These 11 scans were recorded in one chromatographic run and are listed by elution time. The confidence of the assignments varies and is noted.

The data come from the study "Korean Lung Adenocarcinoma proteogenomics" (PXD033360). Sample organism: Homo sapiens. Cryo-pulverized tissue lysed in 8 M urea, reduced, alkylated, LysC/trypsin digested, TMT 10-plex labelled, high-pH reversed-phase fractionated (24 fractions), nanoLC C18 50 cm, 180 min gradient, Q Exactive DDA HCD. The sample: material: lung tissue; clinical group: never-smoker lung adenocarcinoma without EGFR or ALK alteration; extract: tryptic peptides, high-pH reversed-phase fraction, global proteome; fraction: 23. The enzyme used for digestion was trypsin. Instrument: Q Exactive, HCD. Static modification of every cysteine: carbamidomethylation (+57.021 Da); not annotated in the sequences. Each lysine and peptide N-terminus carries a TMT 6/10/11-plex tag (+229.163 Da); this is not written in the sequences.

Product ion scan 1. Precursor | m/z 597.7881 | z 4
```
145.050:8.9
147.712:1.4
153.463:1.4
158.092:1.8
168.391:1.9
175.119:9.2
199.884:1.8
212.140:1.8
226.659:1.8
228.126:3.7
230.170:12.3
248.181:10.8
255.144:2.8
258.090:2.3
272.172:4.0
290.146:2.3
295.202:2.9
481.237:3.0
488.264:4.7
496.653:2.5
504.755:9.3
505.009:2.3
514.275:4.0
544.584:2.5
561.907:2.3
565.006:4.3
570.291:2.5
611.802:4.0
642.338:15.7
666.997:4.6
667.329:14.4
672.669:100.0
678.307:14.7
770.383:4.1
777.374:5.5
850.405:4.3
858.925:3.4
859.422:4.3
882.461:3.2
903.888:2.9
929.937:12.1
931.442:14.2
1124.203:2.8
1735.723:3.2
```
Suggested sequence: no reliable match
Measured neutral mass: 2387.123 Da

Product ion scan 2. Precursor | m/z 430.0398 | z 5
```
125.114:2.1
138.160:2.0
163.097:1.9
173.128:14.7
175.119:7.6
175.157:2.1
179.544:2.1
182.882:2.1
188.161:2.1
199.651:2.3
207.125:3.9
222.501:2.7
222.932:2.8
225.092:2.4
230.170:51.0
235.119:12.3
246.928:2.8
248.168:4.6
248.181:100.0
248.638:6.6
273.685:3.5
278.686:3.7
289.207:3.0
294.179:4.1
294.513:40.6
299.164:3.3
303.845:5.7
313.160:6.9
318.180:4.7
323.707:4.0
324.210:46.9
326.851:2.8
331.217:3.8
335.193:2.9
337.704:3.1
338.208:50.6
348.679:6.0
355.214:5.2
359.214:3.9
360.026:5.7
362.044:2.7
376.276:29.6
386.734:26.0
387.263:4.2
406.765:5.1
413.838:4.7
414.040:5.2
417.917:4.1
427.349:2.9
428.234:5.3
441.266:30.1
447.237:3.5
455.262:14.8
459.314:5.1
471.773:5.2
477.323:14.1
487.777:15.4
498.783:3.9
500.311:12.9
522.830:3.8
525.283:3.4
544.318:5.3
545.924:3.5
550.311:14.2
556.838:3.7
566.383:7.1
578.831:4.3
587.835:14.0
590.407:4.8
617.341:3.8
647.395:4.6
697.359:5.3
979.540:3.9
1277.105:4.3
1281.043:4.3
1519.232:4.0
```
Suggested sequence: no confident match
Measured neutral mass: 2145.163 Da

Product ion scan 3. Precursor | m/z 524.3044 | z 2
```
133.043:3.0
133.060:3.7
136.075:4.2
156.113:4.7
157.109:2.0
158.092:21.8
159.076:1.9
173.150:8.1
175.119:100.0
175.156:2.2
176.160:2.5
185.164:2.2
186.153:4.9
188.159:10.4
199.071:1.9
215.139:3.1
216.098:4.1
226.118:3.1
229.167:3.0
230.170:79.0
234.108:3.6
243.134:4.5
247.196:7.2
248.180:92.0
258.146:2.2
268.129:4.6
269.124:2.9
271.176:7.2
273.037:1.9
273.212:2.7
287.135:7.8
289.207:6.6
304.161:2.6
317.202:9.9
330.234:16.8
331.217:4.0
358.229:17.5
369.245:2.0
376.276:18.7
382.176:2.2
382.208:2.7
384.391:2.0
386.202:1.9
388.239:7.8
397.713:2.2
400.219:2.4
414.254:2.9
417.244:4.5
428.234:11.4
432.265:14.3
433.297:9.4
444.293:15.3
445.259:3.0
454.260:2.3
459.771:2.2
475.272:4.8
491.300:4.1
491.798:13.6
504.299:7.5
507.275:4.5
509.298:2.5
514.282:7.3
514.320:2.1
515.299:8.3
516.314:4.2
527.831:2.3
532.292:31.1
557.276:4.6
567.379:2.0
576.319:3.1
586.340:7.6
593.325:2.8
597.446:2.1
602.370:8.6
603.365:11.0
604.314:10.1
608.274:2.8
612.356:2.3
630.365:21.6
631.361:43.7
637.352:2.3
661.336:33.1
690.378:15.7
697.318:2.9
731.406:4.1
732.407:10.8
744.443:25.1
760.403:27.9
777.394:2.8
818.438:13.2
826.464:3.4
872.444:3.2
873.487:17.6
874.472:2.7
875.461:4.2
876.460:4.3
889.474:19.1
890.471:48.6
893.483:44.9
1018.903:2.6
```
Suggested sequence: QSSVLER - fairly confident
Mods: only the fixed ones
Mass error: +1.8 ppm
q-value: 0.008
Measured neutral mass: 1046.594 Da
Stretches of unproven order: none
Fragment matches:
ion	m/z
y_1-H2O+	157.109
y_1-NH3+	158.092
y_1+	175.119
tag ion	230.170
y_2-NH3+	287.135
y_2+	304.161
a_1+	330.234
b_1+	358.229
y_3-NH3+	400.219
y_3+	417.244
b_2-NH3+	428.234
b_2+	445.259
a_3+	504.299
b_3-H2O+	514.282
p-H2O++	515.299
y_4+	516.314
b_3+	532.292
a_4+	603.365
b_4+	631.361
y_6+	690.378
b_5+	744.443
b_6+	873.487

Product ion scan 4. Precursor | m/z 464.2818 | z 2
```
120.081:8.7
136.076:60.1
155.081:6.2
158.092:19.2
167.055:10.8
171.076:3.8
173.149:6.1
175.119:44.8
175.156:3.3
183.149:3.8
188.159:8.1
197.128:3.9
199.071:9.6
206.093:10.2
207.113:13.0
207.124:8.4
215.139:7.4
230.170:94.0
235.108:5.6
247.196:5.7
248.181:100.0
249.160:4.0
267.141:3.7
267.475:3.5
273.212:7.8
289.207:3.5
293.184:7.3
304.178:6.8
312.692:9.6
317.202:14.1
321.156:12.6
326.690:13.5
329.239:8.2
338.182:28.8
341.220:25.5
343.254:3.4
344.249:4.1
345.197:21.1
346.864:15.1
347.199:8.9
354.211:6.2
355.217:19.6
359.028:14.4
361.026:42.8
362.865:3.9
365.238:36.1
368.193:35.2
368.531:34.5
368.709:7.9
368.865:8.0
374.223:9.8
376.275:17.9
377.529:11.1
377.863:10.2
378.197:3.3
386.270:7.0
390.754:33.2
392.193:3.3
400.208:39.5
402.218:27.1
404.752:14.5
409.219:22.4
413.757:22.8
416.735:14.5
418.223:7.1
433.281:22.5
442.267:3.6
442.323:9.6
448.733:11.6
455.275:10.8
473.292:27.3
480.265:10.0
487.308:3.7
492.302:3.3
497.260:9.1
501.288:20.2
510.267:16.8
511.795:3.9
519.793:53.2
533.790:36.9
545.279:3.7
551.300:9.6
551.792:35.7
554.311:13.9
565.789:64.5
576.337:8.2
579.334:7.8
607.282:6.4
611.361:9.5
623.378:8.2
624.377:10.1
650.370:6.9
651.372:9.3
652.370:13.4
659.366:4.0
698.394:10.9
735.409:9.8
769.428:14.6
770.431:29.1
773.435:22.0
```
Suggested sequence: no confident match
Measured neutral mass: 926.549 Da

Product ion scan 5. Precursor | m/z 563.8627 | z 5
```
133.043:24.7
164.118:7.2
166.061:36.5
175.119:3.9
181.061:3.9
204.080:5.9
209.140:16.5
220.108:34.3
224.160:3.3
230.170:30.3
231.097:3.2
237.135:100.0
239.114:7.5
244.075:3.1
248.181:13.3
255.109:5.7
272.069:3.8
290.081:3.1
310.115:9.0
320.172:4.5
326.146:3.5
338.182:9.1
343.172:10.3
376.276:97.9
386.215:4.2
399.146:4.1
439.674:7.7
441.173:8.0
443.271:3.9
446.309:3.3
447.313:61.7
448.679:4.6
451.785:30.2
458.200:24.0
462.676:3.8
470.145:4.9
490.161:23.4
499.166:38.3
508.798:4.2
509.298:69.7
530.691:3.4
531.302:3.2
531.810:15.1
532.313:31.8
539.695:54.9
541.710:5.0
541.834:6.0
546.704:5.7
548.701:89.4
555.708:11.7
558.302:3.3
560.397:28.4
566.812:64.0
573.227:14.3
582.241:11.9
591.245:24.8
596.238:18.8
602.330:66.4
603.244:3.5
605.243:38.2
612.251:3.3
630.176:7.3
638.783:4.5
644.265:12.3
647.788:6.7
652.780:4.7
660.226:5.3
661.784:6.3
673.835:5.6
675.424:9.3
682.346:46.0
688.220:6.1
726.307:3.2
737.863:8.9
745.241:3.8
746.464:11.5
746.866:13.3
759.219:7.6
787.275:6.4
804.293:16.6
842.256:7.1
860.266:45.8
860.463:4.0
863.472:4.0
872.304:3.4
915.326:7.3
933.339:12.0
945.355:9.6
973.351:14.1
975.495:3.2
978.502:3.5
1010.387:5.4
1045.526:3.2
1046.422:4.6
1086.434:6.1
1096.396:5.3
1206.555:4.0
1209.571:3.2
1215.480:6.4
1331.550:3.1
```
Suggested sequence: not identified
Measured neutral mass: 2814.277 Da

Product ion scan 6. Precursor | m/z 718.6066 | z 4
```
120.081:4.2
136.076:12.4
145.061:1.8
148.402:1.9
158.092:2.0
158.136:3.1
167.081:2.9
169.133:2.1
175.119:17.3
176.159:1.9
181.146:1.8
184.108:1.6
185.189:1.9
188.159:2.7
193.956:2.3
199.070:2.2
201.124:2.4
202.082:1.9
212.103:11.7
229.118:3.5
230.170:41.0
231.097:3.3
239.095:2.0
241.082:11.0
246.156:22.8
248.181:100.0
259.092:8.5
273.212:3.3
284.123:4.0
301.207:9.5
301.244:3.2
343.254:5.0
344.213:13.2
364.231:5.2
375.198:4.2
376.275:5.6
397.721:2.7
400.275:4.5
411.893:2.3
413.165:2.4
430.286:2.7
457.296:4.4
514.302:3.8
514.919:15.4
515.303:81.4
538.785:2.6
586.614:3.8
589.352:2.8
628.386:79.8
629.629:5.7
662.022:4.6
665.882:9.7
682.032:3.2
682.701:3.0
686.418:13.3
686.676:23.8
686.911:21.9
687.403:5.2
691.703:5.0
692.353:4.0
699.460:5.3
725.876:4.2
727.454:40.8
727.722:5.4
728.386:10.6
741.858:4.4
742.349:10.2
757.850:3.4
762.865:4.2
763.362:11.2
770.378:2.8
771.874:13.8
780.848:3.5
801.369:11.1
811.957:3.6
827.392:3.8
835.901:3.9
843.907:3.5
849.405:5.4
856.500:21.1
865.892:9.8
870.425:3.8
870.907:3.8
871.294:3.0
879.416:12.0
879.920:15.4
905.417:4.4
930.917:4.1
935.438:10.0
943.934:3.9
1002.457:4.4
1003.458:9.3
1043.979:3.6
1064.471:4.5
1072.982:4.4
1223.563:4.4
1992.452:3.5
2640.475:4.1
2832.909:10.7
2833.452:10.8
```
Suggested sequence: AVDLVEEESGAPGEEQRRWEEAR - confident
Mods: only the fixed ones
Mass error: -0.9 ppm
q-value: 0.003
Measured neutral mass: 2870.397 Da
Stretches of unproven order: G10-A11, P12-E20
Fragment matches:
ion	m/z
internal SG	145.061
y_1-NH3+	158.092
y_1+	175.119
internal DL-CO	201.124
internal DL	229.118
tag ion	230.170
internal EE-CO	231.097
internal EE-H2O	241.082
y_2+	246.156
internal EE	259.092
a_1+	273.212
internal PGE	284.123
b_1+	301.207
y_3+	375.198
b_2+	400.275
internal PGEE	413.165
y_12+++	514.919
b_3+	515.303
y_15+++	586.614
b_4+	628.386
y_16+++	629.629
a_5+	699.460
b_5+	727.454
y_12-H2O++	762.865
y_12-NH3++	763.362
y_12++	771.874
y_14-NH3++	827.392
y_14++	835.901
b_6+	856.500
y_15-NH3++	870.907
y_15++	879.416
y_15++ isotope	879.920
y_16++	943.934
y_18-NH3++	1064.471
y_18++	1072.982

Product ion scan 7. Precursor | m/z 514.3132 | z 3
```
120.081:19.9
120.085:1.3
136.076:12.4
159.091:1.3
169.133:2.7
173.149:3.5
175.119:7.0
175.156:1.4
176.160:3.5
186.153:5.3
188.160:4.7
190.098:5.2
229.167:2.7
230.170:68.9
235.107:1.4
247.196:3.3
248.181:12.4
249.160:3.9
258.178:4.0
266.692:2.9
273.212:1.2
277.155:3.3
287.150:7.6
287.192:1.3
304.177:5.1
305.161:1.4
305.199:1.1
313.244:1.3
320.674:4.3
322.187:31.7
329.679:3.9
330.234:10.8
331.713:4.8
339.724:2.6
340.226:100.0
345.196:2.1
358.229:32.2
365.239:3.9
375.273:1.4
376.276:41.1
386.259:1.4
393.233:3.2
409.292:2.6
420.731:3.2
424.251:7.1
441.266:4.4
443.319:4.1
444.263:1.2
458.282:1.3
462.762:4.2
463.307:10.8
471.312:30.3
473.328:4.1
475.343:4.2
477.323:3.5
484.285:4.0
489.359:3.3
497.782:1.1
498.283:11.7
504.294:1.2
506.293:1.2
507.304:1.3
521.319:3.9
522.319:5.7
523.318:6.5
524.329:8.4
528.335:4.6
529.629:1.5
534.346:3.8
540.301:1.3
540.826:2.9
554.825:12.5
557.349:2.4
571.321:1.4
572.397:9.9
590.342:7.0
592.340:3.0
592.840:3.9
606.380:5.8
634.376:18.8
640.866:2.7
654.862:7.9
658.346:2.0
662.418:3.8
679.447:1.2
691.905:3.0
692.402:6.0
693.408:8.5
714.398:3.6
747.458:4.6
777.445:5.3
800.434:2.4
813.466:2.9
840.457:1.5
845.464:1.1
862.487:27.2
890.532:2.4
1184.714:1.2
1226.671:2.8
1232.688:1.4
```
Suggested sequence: QLYIDFRK - fairly confident
Mods: only the fixed ones
Mass error: -0.1 ppm
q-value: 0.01
Measured neutral mass: 1539.918 Da
Stretches of unproven order: none
Fragment matches:
ion	m/z
F immonium	120.081
Y immonium	136.076
tag ion	230.170
internal LY-CO	249.160
y_2-NH3++	258.178
y_2++	266.692
internal LY	277.155
internal FR	304.177
a_1+	330.234
y_3-NH3++	331.713
y_3++	340.226
b_1+	358.229
y_1+	376.276
a_2+	443.319
b_2+	471.312
a_3+	606.380
b_3+	634.376
y_3-NH3+	662.418
y_3+	679.447
b_4+	747.458
y_4-NH3+	777.445
b_5-NH3+	845.464
b_5+	862.487
y_5-NH3+	890.532

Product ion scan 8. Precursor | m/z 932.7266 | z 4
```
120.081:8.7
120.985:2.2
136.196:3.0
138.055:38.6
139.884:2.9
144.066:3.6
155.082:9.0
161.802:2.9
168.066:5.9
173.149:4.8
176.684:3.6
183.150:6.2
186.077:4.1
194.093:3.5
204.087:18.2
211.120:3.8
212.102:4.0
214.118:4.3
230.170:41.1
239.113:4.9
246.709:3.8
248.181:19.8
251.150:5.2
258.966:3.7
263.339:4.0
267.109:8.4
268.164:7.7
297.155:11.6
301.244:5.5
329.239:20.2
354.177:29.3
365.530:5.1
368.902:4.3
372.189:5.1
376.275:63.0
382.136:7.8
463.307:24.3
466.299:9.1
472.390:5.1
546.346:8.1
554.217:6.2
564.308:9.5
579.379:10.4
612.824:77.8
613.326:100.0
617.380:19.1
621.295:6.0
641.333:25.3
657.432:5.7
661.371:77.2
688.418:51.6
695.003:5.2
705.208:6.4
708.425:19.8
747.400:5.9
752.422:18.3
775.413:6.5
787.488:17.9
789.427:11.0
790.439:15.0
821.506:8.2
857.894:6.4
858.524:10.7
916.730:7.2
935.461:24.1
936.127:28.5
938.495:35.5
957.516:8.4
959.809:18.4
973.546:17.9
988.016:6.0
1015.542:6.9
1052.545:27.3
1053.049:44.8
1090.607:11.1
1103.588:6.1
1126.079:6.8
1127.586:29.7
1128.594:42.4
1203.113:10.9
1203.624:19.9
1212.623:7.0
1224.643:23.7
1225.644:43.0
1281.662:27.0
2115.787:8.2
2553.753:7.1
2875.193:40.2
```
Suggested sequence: no confident match
Measured neutral mass: 3726.877 Da

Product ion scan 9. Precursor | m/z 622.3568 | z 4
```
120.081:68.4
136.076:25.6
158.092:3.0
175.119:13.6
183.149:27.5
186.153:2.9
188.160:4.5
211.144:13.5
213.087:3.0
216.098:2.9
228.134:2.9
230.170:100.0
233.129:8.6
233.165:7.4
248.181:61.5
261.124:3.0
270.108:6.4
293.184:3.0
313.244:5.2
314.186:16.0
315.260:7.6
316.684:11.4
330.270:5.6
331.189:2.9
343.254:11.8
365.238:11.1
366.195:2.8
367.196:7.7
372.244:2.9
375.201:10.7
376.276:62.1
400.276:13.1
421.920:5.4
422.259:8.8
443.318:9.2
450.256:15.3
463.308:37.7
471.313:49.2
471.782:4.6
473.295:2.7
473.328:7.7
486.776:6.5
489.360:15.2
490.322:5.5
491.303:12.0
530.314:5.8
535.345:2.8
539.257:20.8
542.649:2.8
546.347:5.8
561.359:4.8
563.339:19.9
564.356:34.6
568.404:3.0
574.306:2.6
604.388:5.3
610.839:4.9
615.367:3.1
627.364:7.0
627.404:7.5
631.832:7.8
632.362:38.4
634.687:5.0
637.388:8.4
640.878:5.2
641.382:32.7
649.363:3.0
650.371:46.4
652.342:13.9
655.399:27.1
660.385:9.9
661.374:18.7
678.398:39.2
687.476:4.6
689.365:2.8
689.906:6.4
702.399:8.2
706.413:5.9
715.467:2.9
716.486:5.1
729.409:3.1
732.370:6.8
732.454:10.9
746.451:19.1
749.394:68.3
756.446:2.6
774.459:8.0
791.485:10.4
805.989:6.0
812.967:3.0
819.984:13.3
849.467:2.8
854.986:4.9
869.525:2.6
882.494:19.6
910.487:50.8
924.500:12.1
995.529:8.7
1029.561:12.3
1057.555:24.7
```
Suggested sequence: LGAPSPGDKPIFVPLSNYR - confident
Mods: only the fixed ones
Mass error: -4.7 ppm
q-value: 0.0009
Measured neutral mass: 2485.398 Da
Stretches of unproven order: P4-S5, P6-D8, S16-Y18
Fragment matches:
ion	m/z
F immonium	120.081
Y immonium	136.076
y_1-NH3+	158.092
y_1+	175.119
tag ion	230.170
y_4-H2O++	261.124
internal PGD	270.108
a_1+	315.260
b_1+	343.254
y_6-H2O++	366.195
y_6++	375.201
b_2+	400.276
a_3+	443.318
b_3+	471.313
internal GDK	530.314
y_4+	539.257
internal KPI	568.404
internal PGDK	627.364
a_5+	627.404
b_5-H2O+	637.388
b_9++	641.382
y_5+	652.342
b_5+	655.399
b_10++	689.906
internal KPIF	715.467
y_6-NH3+	732.370
b_11++	746.451
y_6+	749.394
b_12++	819.984
b_13++	869.525
b_8+	924.500
y_8+	995.529

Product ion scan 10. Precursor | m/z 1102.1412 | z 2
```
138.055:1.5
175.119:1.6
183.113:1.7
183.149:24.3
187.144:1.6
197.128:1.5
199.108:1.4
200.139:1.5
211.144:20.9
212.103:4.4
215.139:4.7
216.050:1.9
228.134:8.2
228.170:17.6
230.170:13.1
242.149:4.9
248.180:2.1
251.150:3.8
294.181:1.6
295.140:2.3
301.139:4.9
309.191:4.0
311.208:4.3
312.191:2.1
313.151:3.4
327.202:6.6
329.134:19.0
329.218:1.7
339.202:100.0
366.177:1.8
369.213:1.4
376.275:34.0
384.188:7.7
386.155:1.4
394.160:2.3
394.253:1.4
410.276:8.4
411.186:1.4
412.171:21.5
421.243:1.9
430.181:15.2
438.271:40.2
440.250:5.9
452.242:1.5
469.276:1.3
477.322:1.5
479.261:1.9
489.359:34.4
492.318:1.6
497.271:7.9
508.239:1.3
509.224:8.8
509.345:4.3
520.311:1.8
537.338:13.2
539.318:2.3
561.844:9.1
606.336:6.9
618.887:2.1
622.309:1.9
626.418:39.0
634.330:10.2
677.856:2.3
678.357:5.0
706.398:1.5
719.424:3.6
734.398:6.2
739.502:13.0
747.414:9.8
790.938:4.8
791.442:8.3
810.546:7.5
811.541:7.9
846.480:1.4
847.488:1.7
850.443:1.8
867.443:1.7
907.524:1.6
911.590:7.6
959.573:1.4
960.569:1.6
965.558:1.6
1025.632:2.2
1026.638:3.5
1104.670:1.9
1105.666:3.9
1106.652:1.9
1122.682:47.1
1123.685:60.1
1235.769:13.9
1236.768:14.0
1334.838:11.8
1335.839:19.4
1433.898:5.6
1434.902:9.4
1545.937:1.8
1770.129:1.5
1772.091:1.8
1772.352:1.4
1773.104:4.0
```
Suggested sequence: no confident match
Measured neutral mass: 2202.268 Da

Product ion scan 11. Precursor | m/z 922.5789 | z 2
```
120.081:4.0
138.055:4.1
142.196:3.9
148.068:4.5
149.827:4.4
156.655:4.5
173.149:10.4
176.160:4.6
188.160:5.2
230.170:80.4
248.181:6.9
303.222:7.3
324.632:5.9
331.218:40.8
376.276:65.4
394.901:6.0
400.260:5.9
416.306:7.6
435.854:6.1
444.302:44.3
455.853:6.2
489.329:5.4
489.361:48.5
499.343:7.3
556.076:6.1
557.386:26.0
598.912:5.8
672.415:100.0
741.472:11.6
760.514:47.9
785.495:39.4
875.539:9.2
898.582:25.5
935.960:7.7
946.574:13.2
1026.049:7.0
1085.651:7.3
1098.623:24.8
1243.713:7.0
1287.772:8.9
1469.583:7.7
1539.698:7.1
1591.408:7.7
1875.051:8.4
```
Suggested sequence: TLLDILADGTILK - confident
Mods: only the fixed ones
Mass error: -0.2 ppm
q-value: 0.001
Measured neutral mass: 1843.143 Da
Stretches of unproven order: G9-I11
Fragment matches:
ion	m/z
tag ion	230.170
a_1+	303.222
b_1+	331.218
y_1+	376.276
a_2+	416.306
b_2+	444.302
y_2+	489.361
b_3+	557.386
b_4+	672.415
y_5+	760.514
b_5+	785.495
y_6+	875.539
b_6+	898.582
y_7+	946.574
y_10+	1287.772